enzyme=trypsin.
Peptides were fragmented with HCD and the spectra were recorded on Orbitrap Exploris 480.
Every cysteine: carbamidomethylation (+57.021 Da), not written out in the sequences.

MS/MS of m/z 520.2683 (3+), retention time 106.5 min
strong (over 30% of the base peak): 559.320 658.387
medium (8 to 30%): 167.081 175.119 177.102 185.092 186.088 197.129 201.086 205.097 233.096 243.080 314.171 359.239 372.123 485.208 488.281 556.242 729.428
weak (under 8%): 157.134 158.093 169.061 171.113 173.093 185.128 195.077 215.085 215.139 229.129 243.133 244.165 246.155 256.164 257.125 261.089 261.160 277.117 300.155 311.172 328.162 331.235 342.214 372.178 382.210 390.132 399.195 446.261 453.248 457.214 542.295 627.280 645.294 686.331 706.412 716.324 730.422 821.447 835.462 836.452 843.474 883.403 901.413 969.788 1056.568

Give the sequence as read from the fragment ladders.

In neutral form, the 3+ precursor at m/z 520.2683 has a mass of 1557.783 Da.

y ladder as read from the C-terminus, with water plus a proton (19.018) as the base:
y1 175.119: +156.101 = R
y2 246.155: +71.036 = A
y3 359.239: +113.084 = L/I
y4 488.281: +129.042 = E
y5 559.320: +71.039 = A
y6 658.387: +99.067 = V
y7 729.428: +71.041 = A
y8 843.474: +114.046 = N
y ion 1056.568: +213.094 = a gap (could be N + V, in either order)
Remainder from the last y ion to MH+: 502.22 = a stretch of undetermined residues

Stepping through the b ions from the N-terminus, beginning from a proton (1.007):
b2 261.089: +260.082 = a gap (could be E + M, in either order)
b3 390.132: +129.043 = E
b ion 645.294: +255.162 = a gap (could be R + V, in either order)
b ion 716.324: +71.030 = A
b ion 901.413: +185.089 = a gap (could be A + N, or G + Q, in either order)

b 390.132 plus y 1056.568 differs from the neutral mass plus two protons by 113.10 = L/I
b 645.294 plus y 1056.568 differs from the neutral mass plus two protons by 142.06 = a mass that would fit A + A

These singly charged ions give only part of the sequence: [260.082]EL[142.06]ANAVAELAR. Leu and Ile weigh the same, so both are written L.

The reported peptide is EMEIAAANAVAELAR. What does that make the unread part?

260.082: EM, 260.083 by calculation
142.06: AA, 142.074 by calculation
The whole peptide comes to 1557.782 Da, against 1557.783 measured.

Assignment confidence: very strong, 99%
Peak assignments: IA-CO internal = 157.134; y1-NH3 = 158.093; AV internal = 171.113; AE-CO internal = 173.093; y1 = 175.119; IA internal = 185.128; AN internal = 186.088; AE internal = 201.086; EI-CO internal = 215.139; y2-NH3 = 229.129; a2 = 233.096; b2-H2O = 243.080; EI internal = 243.133; y2 = 246.155; IAA internal = 256.164; AAN internal = 257.125; b2 = 261.089; VAE internal = 300.155; EIA internal = 314.171; AAAN internal = 328.162; y3-NH3 = 342.214; y3 = 359.239; b3-H2O = 372.123; b3 = 390.132; b4-H2O = 485.208; y4 = 488.281; y5-NH3 = 542.295; b5-H2O = 556.242; y5 = 559.320; b6-H2O = 627.280; b6 = 645.294; y6 = 658.387; b7 = 716.324; y7 = 729.428; y8 = 843.474; b9-H2O = 883.403; b9 = 901.413; y11 = 1056.568